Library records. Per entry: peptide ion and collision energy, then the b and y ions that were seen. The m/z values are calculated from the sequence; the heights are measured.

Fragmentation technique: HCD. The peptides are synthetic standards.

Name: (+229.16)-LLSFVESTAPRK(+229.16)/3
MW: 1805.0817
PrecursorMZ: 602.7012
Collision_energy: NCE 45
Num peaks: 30
315.218 11 y3++
343.254 81 b1
350.737 8 y4++
376.276 73 y1
401.261 6 y5++
444.777 23 y6++
456.338 46 b2
509.298 3 y7++
532.377 1 y2
543.370 96 b3
558.832 5 y8++
629.430 13 y3
632.367 6 y9++
675.883 13 y10++
690.439 100 b4
700.467 8 y4
715.914 3 b11++
732.425 21 y11++
789.507 47 b5
801.514 8 y5
888.546 24 y6
918.550 24 b6
1005.582 8 b7
1017.589 29 y7
1116.657 21 y8
1177.667 3 b9
1263.726 13 y9
1274.719 3 b10
1350.758 18 y10
1463.842 5 y11

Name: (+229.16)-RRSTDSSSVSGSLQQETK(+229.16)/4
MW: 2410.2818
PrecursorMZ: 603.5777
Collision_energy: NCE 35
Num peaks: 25
239.165 6 y2++
376.276 70 y1
386.271 2 b1
423.243 46 b5++
431.563 2 b10+++
431.745 4 y5++
450.571 2 b11+++
477.323 100 y2
479.581 10 b12+++
553.791 10 b8++
559.962 6 b14+++
602.648 4 b15+++
603.325 96 b9++
603.830 71 y9++
606.366 71 y3
646.841 11 b10++
675.352 48 b11++
718.868 78 b12++
734.425 54 y4
775.410 48 b13++
783.912 7 y13++
839.440 48 b14++
845.479 20 b5
862.483 6 y5
903.469 6 b15++

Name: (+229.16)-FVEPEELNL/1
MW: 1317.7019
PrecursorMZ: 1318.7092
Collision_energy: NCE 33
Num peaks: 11
246.145 1 y2
377.239 39 b1
476.307 39 b2
605.350 100 b3
702.402 5 b4
714.367 10 y6
831.445 17 b5
942.478 1 y8
960.488 34 b6
1073.572 16 b7
1187.615 12 b8

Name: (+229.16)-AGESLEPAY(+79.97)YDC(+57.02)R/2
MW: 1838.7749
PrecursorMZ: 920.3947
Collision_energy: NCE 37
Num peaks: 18
175.119 12 y1
301.207 12 b1
335.150 100 y2
358.229 7 b2
450.177 3 y3
487.271 19 b3
574.303 20 b4
613.240 3 y4
687.387 17 b5
816.430 37 b6
913.483 3 b7
984.520 5 b8
1024.359 16 y7
1227.550 2 b9
1353.518 2 y10
1505.640 2 b11
1539.582 2 y12
1665.671 2 b12

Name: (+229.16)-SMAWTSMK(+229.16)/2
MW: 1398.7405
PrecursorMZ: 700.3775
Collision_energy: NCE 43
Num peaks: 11
317.202 85 b1
376.276 77 y1
448.243 90 b2
507.316 25 y2
519.280 100 b3
594.348 36 y3
695.396 35 y4
705.359 37 b4
806.407 17 b5
881.475 17 y5
893.439 8 b6

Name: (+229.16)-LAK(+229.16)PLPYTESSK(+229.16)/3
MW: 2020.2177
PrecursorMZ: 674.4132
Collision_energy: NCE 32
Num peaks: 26
343.254 9 b1
376.276 6 y1
386.278 34 b3++
414.291 6 b2
434.805 4 b4++
463.308 9 y2
491.347 100 b5++
520.777 12 y7++
539.873 4 b6++
550.340 20 y3
621.405 27 b7++
625.845 2 y9++
671.929 15 b8++
679.382 15 y4
736.450 20 b9++
771.549 9 b3
779.966 7 b10++
780.430 28 y5
804.474 7 y10++
823.482 3 b11++
839.993 16 y11++
943.493 10 y6
981.686 12 b5
1040.546 49 y7
1153.630 2 y8
1250.683 16 y9

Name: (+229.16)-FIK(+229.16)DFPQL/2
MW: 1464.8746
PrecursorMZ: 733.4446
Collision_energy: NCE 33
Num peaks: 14
260.160 2 y2
357.213 19 y3
377.239 8 b1
481.807 100 b4++
490.323 4 b2
504.282 8 y4
555.342 37 b5++
603.868 13 b6++
667.897 38 b7++
847.581 1 b3
962.608 14 b4
976.567 3 y6
1089.651 3 y7
1109.676 9 b5